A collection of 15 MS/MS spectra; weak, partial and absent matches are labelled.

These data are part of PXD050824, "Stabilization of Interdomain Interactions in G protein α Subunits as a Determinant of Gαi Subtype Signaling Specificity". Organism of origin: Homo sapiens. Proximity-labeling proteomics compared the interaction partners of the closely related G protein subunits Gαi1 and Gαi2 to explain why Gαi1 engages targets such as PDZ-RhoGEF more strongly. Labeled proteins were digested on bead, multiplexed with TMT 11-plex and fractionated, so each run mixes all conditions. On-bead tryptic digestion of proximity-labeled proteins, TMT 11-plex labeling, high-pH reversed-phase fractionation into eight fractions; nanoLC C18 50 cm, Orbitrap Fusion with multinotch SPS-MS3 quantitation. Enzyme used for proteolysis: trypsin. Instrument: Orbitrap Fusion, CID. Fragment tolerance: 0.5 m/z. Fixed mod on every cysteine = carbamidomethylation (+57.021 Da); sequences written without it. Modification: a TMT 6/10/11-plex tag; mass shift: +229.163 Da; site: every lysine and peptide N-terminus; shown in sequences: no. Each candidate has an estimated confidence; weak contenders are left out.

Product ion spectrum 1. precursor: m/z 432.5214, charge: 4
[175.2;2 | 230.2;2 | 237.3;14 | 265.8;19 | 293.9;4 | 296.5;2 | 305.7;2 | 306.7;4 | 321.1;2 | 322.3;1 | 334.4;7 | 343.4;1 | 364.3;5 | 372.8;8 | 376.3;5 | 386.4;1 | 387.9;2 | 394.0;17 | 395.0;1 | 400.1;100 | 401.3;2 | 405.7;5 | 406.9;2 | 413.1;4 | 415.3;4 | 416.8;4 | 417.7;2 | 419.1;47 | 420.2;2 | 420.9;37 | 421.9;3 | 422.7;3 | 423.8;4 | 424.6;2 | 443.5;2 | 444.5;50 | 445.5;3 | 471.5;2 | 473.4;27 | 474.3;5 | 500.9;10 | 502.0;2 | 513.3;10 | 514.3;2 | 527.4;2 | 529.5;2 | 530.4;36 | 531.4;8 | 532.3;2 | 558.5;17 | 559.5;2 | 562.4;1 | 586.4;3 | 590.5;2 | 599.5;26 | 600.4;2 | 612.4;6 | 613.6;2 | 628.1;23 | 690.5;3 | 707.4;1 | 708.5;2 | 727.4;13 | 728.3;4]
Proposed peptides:
- GPEVDIKGPK [55%]
- APDVDIKGPK [30%]
More than one sequence is compatible with the scan.
Interpreted peaks (first sequence): 444.5: y(4) 2+, 420.9: b(6) 2+, 530.4: y(3), 473.4: y(2), 599.5: b(7) 2+, 628.1: b(8) 2+, 265.8: y(3) 2+, 558.5: y(6) 2+, 237.3: y(2) 2+, 727.4: b(5), 513.3: b(3), 500.9: y(5) 2+, 531.4: y(3) iso1, 612.4: b(4), 364.3: b(5) 2+, 376.3: y(1), 474.3: y(2) iso1, 728.3: b(5) iso1, 514.3: b(3) iso1, 613.6: b(4) iso1

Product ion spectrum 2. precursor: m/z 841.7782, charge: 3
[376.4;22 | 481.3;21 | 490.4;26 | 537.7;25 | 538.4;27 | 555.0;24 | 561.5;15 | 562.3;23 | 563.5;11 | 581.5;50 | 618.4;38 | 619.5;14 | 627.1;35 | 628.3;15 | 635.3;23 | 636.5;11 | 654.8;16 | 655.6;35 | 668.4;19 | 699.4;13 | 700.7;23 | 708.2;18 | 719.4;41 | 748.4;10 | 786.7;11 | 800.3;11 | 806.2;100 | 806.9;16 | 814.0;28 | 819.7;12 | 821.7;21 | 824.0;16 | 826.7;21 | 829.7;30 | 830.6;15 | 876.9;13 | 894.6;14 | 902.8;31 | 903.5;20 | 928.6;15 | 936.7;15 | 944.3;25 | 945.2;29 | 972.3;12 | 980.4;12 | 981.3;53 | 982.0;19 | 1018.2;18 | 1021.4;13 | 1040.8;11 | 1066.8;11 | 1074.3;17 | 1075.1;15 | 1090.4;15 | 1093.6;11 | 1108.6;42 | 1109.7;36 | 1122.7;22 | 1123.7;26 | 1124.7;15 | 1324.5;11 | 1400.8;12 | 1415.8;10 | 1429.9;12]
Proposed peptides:
- ITHSP[Oxidation]LTICFPEYTGANK [55%]
- ITHSPLTICFP[Oxidation]EYTGANK [5%]
- none of these [40%]
These differ only in where the modification sits.
Interpreted peaks (first sequence): 581.5: b(3), 1108.6: y(8), 719.4: y(5), 618.4: y(4), 1109.7: y(8) iso1, 902.8: b(13) 2+, 490.4: y(2), 555.0: b(8) 2+ or y(8) 2+, 376.4: y(1), 821.7: b(12) 2+, 982.0: b(15) 2+, 668.4: b(4), 561.5: y(3), 928.6: y(14) 2+, 619.5: y(4) iso1, 894.6: b(6), 699.4: b(10)-H2O 2+ or y(10)-H2O 2+, 972.3: y(15) 2+, 1040.8: y(16) 2+, 1415.8: b(10)

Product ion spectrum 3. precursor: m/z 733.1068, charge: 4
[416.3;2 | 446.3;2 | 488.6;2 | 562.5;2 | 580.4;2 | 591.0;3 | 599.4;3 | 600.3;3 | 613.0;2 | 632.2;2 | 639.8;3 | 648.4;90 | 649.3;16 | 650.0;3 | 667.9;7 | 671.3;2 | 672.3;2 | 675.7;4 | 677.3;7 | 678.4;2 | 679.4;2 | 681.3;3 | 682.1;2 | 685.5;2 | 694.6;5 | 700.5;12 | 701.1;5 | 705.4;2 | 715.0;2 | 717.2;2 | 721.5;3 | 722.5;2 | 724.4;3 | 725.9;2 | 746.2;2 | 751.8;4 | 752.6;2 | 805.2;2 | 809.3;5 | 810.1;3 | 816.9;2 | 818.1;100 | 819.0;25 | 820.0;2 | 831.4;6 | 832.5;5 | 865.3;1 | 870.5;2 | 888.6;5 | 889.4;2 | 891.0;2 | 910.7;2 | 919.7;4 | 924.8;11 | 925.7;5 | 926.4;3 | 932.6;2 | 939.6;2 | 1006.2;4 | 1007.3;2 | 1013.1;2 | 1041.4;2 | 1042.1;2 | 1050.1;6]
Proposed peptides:
- SGRGGNFGFGDSR[Dimethyl]GGGGNFGPGPGSNFR [20%]
- SGR[Dimethyl]GGNFGFGDSRGGGGNFGPGPGSNFR [15%]
- none of these [65%]
These differ only in where the modification sits.
Interpreted peaks (first sequence): 700.5: b(20) 3+, 677.3: y(6), 1050.1: b(20) 2+, 831.4: y(8), 678.4: y(6) iso1

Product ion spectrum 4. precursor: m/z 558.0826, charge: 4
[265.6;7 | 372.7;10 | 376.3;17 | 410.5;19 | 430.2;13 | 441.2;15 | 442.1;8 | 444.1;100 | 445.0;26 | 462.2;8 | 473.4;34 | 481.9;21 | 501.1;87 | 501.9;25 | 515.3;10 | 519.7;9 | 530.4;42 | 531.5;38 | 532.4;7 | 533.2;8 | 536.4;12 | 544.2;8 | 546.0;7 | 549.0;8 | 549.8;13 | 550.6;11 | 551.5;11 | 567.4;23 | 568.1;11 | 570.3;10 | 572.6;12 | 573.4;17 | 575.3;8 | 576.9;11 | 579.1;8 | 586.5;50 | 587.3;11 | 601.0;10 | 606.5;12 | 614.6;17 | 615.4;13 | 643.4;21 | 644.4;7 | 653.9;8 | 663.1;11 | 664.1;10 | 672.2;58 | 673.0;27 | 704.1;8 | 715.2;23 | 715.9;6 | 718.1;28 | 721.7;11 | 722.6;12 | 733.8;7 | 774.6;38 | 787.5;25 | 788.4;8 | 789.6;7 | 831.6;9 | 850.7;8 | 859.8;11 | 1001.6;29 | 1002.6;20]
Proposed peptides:
- ISMPEVDLN[Deamidated]LKGPK [50%]
- ISM[Oxidation]PDVNLNLKGPK [20%]
- none of these [30%]
More than one sequence is compatible with the scan.
Interpreted peaks (first sequence): 501.1: b(7) 2+ or y(5) 2+, 672.2: b(10) 2+, 530.4: y(3), 473.4: y(2), 1001.6: b(7), 787.5: b(5), 1002.6: b(7) iso1, 376.3: y(1), 615.4: b(9) 2+ or y(7) 2+, 430.2: b(2), 606.5: b(9)-H2O 2+ or y(7)-NH3 2+, 663.1: b(10)-H2O 2+, 601.0: y(12) 3+, 788.4: b(5) iso1, 549.0: b(8)-H2O 2+, 850.7: b(11) 2+, 265.6: y(3) 2+

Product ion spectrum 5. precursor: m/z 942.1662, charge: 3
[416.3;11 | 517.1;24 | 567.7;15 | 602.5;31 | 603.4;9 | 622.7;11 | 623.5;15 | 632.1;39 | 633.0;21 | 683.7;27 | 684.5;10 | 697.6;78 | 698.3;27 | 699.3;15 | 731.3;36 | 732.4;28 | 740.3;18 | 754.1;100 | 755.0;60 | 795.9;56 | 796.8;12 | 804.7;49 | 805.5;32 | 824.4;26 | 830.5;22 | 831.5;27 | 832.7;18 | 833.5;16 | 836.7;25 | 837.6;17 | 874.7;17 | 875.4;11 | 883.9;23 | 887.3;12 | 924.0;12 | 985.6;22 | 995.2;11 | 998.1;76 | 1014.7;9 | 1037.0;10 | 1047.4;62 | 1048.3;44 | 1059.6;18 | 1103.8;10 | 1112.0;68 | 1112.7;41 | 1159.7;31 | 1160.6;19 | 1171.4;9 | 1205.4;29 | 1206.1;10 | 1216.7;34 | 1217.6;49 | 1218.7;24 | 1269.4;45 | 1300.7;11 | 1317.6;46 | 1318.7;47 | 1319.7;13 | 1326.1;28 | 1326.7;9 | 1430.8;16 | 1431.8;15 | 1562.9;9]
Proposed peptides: no peptide assigned

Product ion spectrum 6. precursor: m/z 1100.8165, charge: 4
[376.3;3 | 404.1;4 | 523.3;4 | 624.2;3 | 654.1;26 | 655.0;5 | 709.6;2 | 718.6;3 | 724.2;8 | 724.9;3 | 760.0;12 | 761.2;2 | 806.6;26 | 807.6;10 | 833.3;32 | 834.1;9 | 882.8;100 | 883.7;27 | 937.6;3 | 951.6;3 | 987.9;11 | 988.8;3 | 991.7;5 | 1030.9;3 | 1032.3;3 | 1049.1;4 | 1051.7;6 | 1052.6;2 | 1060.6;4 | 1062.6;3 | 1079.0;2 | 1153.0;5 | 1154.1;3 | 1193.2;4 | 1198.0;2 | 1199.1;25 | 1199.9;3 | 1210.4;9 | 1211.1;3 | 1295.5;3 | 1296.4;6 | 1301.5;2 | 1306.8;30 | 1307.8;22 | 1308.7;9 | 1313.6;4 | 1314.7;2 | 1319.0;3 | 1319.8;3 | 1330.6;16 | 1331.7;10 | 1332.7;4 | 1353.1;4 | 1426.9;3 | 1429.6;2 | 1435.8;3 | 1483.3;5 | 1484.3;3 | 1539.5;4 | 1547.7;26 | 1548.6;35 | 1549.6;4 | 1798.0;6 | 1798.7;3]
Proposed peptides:
- KIGYN[Deamidated]PDTVAFVPISGWNGDNM[Oxidation]LEPSANMPWFK [55%]
- KIGYNPDTVAFVPISGWN[Deamidated]GDNM[Oxidation]LEPSANMPWFK [30%]
These differ only in where the modification sits.
Interpreted peaks (first sequence): 882.8: b(12) 2+, 833.3: b(11) 2+, 1306.8: y(9), 654.1: y(9) 2+, 806.6: y(4), 1547.7: b(24) 2+, 1307.8: y(9) iso1, 1330.6: b(8)-H2O, 760.0: b(10) 2+, 987.9: b(14) 2+, 1331.7: b(8)-H2O iso1, 807.6: y(4) iso1, 1210.4: b(18) 2+, 1798.0: b(29) 2+, 1051.7: y(6), 1296.4: b(20) 2+, 1483.3: b(23) 2+, 991.7: y(15) 2+, 523.3: y(2), 1435.8: y(10), 937.6: y(5), 1426.9: b(22) 2+, 718.6: y(10) 2+, 376.3: y(1), 709.6: y(3), 1052.6: y(6) iso1

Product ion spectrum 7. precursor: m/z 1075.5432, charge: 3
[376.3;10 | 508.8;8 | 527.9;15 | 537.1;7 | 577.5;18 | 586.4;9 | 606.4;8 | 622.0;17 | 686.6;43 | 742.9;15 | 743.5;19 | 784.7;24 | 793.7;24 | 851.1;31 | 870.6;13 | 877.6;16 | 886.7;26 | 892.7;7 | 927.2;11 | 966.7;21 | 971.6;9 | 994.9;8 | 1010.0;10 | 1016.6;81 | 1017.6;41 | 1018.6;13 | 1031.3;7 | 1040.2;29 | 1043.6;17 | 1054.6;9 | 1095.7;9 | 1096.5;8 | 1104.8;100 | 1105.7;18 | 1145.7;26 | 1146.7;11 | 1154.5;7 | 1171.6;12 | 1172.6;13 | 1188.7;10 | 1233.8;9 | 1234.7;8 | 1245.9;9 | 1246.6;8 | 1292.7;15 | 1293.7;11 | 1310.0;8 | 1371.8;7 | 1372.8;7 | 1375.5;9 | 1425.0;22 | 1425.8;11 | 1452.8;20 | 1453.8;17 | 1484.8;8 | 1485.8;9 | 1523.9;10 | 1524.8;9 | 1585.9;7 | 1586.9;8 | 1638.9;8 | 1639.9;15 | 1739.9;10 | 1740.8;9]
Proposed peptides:
- AYH[Oxidation]EQLSVAEITNACFEPANQMVK [25%]
- none of these [75%]
Interpreted peaks: 1104.8: b(17) 2+, 1016.6: y(7), 1017.6: y(7) iso1, 851.1: b(13) 2+, 1145.7: y(8), 1425.0: b(23) 2+, 1452.8: y(10), 1453.8: y(10) iso1, 1292.7: y(9), 1293.7: y(9) iso1, 1146.7: y(8) iso1, 376.3: y(1), 1523.9: y(11), 1375.5: b(22) 2+, 1245.9: b(20) 2+, 1524.8: y(11) iso1, 1310.0: b(21) 2+, 606.4: y(3)

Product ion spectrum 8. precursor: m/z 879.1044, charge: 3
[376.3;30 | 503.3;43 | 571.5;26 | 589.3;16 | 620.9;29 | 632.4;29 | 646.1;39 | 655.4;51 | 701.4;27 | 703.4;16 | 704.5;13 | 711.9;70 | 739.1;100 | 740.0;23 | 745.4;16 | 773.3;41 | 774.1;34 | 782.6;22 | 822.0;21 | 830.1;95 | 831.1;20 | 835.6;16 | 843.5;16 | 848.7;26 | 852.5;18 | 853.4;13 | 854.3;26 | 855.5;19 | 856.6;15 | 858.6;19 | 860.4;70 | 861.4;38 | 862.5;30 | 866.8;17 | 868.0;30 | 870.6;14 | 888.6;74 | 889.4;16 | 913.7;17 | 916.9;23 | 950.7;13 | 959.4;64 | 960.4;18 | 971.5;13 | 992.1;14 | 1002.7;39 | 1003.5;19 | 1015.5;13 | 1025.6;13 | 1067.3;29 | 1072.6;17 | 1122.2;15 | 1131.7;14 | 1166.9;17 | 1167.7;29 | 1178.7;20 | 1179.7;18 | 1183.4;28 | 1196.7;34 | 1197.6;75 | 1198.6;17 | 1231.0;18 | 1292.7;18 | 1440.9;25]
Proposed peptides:
- LQNAEN[Deamidated]DYINASLVDIEEAQR [40%]
- LQN[Deamidated]AENDYINASLVDIEEAQR [40%]
- LQ[Deamidated]NAENDYINASLVDIEEAQR [10%]
These differ only in where the modification sits.
Interpreted peaks (first sequence): 739.1: b(11) 2+, 830.1: b(13)-H2O 2+, 888.6: b(14) 2+, 860.4: y(7), 959.4: y(8), 503.3: y(4), 1002.7: b(16) 2+, 861.4: y(7) iso1, 632.4: y(5), 1067.3: b(17) 2+, 782.6: b(12) 2+, 1178.7: b(8), 960.4: y(8) iso1, 1179.7: b(8) iso1, 1072.6: y(9), 703.4: b(10) 2+, 745.4: y(6), 843.5: y(7)-NH3, 1131.7: b(18) 2+, 1015.5: b(7)

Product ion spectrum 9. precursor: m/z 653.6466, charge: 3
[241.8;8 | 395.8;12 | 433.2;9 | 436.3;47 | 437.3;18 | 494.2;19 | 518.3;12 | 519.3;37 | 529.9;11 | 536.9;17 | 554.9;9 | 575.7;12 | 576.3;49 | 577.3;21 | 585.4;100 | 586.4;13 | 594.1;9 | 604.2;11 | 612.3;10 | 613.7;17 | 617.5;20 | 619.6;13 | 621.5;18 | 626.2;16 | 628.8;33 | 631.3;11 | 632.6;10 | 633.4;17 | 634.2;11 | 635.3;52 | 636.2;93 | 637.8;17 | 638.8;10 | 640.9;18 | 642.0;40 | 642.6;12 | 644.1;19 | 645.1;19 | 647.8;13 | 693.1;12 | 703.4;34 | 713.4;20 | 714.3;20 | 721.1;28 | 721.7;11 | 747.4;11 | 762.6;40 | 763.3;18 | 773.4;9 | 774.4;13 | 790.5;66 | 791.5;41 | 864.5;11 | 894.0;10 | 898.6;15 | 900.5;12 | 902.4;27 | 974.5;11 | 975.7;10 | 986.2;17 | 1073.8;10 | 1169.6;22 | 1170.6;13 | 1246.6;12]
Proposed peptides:
- GSGSGQSPSSGQHGT[Dehydrated]GFGR [90%]
Calculated monoisotopic mass: 1957.9194 Da
Precursor mass error: -0.7 ppm
Order taken from the database: G1-S4, G11-Q12, G16-F17, G18-R19
Interpreted peaks: 585.4: y(12) 2+, 790.5: b(7), 576.3: y(6), 436.3: y(4), 791.5: b(7) iso1, 762.6: b(15) 2+, 519.3: y(5), 703.4: b(6), 628.8: y(13) 2+, 721.1: b(14) 2+, 1169.6: y(12), 577.3: y(6) iso1, 713.4: y(7), 437.3: y(4) iso1, 536.9: y(11) 2+, 898.6: y(9), 1170.6: y(12) iso1, 647.8: parent-H2O 3+, 1246.6: b(12), 693.1: y(14) 2+, 518.3: b(4), 721.7: y(15) 2+, 974.5: b(9), 864.5: b(17) 2+, 773.4: b(7)-NH3

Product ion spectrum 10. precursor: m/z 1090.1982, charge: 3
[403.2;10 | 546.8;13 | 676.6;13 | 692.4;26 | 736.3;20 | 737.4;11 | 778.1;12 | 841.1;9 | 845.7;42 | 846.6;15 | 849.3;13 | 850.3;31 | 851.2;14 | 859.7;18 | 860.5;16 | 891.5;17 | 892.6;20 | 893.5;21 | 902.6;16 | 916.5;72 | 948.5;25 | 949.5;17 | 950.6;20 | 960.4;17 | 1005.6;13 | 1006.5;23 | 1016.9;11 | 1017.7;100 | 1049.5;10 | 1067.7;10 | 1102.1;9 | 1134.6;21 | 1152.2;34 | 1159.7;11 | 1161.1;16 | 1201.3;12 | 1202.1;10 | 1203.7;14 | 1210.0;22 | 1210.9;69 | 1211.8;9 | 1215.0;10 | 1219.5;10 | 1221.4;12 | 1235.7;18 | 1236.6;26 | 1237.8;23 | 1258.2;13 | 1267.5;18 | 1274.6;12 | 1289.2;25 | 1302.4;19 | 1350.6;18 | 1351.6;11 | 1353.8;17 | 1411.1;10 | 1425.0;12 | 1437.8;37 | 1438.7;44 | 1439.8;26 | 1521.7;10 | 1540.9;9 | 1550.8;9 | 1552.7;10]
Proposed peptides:
- ALYDAELSQMQ[Deamidated]THISDTSVVLSMDNNR [45%]
- ALYDAELSQ[Deamidated]MQTHISDTSVVLSMDNNR [30%]
- ALYDAELSQMQTHISDTSVVLSMDNNR isolated at M+1 [20%]
Interpreted peaks (first sequence): 1017.7: b(16) 2+, 916.5: b(14) 2+, 1210.9: b(20) 2+, 1437.8: y(13), 1152.2: b(19)-H2O 2+, 692.4: b(4), 948.5: y(8), 1289.2: y(23) 2+, 1134.6: y(10), 736.3: y(6), 1267.5: b(21) 2+, 1235.7: y(11), 1350.6: y(12), 949.5: y(8) iso1, 1161.1: b(19) 2+, 1005.6: b(7), 1258.2: b(21)-H2O 2+, 849.3: y(7), 1351.6: y(12) iso1, 737.4: y(6) iso1, 403.2: y(3), 1550.8: y(14)

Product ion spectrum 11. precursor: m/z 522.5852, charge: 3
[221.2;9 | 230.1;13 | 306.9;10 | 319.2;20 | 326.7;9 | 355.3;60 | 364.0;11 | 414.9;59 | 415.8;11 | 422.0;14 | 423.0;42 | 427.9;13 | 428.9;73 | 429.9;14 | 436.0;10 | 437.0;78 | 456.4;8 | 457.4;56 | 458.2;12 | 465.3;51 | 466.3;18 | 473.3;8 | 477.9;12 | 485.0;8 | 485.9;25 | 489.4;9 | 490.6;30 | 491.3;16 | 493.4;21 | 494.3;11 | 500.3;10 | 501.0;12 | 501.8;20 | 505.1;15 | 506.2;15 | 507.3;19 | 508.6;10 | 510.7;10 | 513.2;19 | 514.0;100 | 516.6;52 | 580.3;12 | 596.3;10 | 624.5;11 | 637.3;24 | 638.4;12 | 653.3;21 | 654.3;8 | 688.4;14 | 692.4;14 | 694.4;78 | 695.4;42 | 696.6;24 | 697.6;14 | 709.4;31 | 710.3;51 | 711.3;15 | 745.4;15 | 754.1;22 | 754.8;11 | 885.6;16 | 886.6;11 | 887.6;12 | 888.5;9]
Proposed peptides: no peptide assigned

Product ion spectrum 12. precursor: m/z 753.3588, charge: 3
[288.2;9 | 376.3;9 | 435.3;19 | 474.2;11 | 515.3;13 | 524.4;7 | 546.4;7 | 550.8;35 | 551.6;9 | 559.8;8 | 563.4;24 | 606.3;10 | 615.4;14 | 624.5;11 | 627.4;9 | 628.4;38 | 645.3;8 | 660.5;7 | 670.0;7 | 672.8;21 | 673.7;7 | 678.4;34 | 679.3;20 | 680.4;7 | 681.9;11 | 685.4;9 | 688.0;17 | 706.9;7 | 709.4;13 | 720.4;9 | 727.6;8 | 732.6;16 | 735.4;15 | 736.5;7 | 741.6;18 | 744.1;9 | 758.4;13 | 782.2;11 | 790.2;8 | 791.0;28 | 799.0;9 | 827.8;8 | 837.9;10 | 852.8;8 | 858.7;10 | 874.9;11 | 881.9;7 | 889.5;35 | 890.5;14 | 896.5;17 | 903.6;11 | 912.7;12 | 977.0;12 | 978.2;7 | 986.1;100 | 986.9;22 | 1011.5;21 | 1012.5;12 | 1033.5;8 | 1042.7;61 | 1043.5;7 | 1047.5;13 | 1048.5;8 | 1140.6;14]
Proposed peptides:
- GQN[Deamidated]DLMGTAEDFADQFLR [80%]
- GQ[Deamidated]NDLMGTAEDFADQFLR [20%]
These differ only in where the modification sits.
Interpreted peaks (first sequence): 986.1: b(16) 2+, 1042.7: b(17) 2+, 550.8: b(9)-H2O 2+, 889.5: b(6), 678.4: y(5), 791.0: b(13) 2+, 563.4: y(4), 1011.5: y(8), 672.8: b(11)-H2O 2+, 679.3: y(5) iso1, 435.3: y(3), 896.5: y(7), 890.5: b(6) iso1, 615.4: b(10)-H2O 2+, 1140.6: y(9), 758.4: b(5), 1047.5: b(8), 977.0: b(16)-H2O 2+, 912.7: b(15) 2+, 1012.5: y(8) iso1, 624.5: b(10) 2+, 903.6: b(15)-H2O 2+, 681.9: b(11) 2+, 606.3: y(10) 2+, 685.4: y(12) 2+, 288.2: y(2), 627.4: b(4)-H2O, 559.8: b(9) 2+, 1048.5: b(8) iso1, 1033.5: b(17)-H2O 2+, 645.3: b(4), 660.5: y(5)-H2O, 546.4: y(4)-NH3

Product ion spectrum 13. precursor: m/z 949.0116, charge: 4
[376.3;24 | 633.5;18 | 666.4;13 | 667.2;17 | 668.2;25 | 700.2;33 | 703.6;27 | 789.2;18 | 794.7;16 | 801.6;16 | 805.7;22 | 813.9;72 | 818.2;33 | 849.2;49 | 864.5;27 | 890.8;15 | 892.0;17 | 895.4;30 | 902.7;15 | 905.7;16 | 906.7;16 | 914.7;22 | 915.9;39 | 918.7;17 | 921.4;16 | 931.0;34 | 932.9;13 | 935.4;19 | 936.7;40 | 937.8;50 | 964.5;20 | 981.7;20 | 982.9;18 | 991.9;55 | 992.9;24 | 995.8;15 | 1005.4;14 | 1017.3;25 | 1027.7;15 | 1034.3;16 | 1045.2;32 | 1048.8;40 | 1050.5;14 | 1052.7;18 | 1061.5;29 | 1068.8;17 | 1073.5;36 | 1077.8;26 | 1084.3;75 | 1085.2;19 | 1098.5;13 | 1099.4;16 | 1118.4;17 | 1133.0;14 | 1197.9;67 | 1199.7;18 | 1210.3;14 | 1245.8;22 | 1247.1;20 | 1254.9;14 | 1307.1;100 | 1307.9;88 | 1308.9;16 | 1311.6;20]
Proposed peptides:
- LTPFIIQENLNLALNSASAIGCHVVN[Deamidated]IGAEDLR [20%]
- CREQSDWASDVEVLGPLRPGGVAGSALVQVRVR [10%]
- LTPFIIQENLN[Deamidated]LALNSASAIGCHVVNIGAEDLR [5%]
- none of these [65%]
Interpreted peaks (first sequence): 1197.9: y(23) 2+, 849.2: b(13) 2+, 1048.8: y(20) 2+, 914.7: b(6), 1311.6: y(25) 2+, 935.4: y(18) 2+, 892.0: y(17) 2+, 801.6: b(5), 1254.9: y(24) 2+

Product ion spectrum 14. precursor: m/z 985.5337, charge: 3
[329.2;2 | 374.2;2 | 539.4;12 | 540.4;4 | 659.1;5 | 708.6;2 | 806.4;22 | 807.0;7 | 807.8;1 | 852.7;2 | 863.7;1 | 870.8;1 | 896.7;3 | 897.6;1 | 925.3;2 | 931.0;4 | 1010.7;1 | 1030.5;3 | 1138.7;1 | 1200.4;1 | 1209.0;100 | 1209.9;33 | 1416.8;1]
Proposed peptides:
- GDLENAFLNLVQCIQNKPLYF [90%]
Calculated monoisotopic mass: 2953.5777 Da
Precursor mass error: +0.5 ppm
Order taken from the database: G1-L10, Q12-C13, P18-F21
Interpreted peaks: 1209.0: b(17) 2+, 806.4: b(17) 3+, 539.4: y(4), 659.1: b(10) 2+, 540.4: y(4) iso1, 1030.5: b(16) 2+, 896.7: y(5), 852.7: b(13) 2+, 708.6: b(11) 2+, 1010.7: y(6), 1138.7: y(7), 897.6: y(5) iso1

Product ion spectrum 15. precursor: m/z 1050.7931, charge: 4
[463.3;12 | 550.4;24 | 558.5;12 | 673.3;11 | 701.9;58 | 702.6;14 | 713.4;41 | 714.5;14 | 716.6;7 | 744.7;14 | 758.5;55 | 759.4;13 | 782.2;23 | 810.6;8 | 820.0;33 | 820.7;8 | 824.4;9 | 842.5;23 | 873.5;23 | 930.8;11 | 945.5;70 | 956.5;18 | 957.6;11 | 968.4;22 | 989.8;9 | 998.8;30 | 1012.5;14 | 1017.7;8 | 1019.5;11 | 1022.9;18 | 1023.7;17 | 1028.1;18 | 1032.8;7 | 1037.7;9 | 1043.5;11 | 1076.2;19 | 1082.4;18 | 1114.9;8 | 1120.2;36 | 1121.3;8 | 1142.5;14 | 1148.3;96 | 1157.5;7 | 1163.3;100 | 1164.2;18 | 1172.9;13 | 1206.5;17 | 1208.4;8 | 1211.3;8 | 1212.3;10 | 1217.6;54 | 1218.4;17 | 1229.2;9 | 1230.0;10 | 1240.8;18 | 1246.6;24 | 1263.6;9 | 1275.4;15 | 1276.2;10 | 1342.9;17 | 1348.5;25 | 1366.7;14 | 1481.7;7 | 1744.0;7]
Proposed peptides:
- NSLVDKPFAAKEDQLLCTDCYSNEYSSK isolated at M+1 [98%]
Calculated monoisotopic mass: 4198.1374 Da
Order taken from the database: N1-D5, P7-Q14
Interpreted peaks: 1163.3: b(24) 3+, 1148.3: y(23) 3+, 945.5: b(19) 3+, 758.5: b(5), 1217.6: b(25) 3+, 713.4: y(4), 1120.2: b(23) 3+, 820.0: b(16) 3+, 998.8: b(20) 3+, 550.4: y(3), 1246.6: b(26) 3+, 842.5: y(5), 873.5: b(17) 3+, 782.2: b(15) 3+, 956.5: y(6), 1206.5: y(8), 1275.4: b(27) 3+, 744.7: b(14) 3+, 714.5: y(4) iso1, 1366.7: y(9), 759.4: b(5) iso1, 1172.9: b(15) 2+, 558.5: b(6) 2+, 463.3: y(2), 957.6: y(6) iso1, 1043.5: y(7), 1229.2: b(16) 2+, 824.4: y(5)-H2O, 1481.7: y(10), 1744.0: b(24) 2+